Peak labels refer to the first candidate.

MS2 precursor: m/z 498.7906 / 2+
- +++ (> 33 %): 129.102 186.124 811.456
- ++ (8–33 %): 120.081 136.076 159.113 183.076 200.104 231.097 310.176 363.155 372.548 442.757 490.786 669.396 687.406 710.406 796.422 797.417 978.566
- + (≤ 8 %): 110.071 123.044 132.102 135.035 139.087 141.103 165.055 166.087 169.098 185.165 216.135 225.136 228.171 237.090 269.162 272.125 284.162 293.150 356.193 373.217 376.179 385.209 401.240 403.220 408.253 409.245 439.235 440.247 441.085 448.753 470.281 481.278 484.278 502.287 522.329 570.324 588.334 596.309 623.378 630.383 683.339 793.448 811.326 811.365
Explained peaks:
y7	811.456
b2	186.124
y2	310.176
b7	687.406
immonium Y	136.076
b7-H2O	669.396
y6	710.406
y3	409.245
b6	588.334
y5	623.378
y7-H2O	793.448
b2-NH3	169.098
y2-NH3	293.150
int. TSTL	403.220
b6-H2O	570.324
y4	522.329
b8++	408.253
y8++	470.281
int. STLV	401.240
b4-H2O	356.193
b3-H2O	269.162
Candidate sequences:
1. GKTSTLVKY (prob. 99%)
Modified residues: none; Molecular formula: C45H77N11O14; Monoisotopic mass: 995.5651 Da; Backbone bonds with an ion: 8 of 8; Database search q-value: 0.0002; Protein: F-box DNA helicase 1 (FBH1, Q8NFZ0); Residues: 468-476; Species: Homo sapiens; Order taken from the database: none

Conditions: The sample is from Homo sapiens. Sample conditions: material: primary tumor tissue (colon); clinical group: colorectal adenocarcinoma; extract: HLA class I peptides (W6/32 immunoprecipitation). Measurement was carried out with no protease digestion. These spectra were measured on Orbitrap Ascend.